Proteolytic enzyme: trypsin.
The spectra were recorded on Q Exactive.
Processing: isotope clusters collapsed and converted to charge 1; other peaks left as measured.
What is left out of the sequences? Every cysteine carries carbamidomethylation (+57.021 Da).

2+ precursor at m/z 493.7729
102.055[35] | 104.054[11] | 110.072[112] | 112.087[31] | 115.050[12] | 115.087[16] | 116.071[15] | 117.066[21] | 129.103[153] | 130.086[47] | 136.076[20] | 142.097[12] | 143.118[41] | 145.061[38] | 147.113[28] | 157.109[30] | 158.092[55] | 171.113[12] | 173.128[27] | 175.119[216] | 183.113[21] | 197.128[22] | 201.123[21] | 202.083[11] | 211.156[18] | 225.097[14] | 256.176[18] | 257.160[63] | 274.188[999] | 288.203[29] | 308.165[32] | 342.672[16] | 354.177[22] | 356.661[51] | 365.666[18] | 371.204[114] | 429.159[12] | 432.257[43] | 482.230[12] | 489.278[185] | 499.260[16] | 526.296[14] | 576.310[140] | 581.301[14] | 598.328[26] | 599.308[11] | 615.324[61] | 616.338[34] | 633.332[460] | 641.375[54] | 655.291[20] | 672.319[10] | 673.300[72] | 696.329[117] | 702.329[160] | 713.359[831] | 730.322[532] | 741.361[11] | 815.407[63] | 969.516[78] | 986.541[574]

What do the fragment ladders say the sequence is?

The precursor ion (m/z 493.7729, charge 2+) has a neutral mass of 985.531 Da.

y series, read from the C-terminus, beginning at water plus a proton (19.018):
y1 175.119: +156.101 = R
y2 274.188: +99.069 = V
y? 616.338: +342.150 = an unassigned stretch
Gap between the last y ion and the whole peptide (MH+): 370.20 = an unassigned stretch

b series, reading in from the N-terminus, initial value a proton (1.007):
b2 256.176: +255.169 = tentatively R + V, order unknown
b3 371.204: +115.028 = D
b4 499.260: +128.056 = Q
b5 598.328: +99.068 = V
b6 713.359: +115.031 = D
Gap between the last b ion and the whole peptide (MH+, less water): 255.17 = tentatively R + V, order unknown

The steps fix [255.169]DQVDVR, where a mass stands for residues that they leave open.

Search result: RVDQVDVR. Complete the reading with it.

255.169 Da is RV, whose residues add up to 255.170.
Its calculated mass is 985.530 Da, and the precursor gives 985.531.

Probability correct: 0.99
Peaks accounted for:
112.087 → imm. R-NH3
157.109 → y1-H2O+
158.092 → y1-NH3+
175.119 → y1+
256.176 → b2+
257.160 → y2-NH3+
274.188 → y2+
354.177 → b3-NH3+
371.204 → b3+
482.230 → b4-NH3+
499.260 → b4+
581.301 → b5-NH3+
598.328 → b5+
599.308 → y5-NH3+
616.338 → y5+
696.329 → b6-NH3+
713.359 → b6+
986.541 → precursor+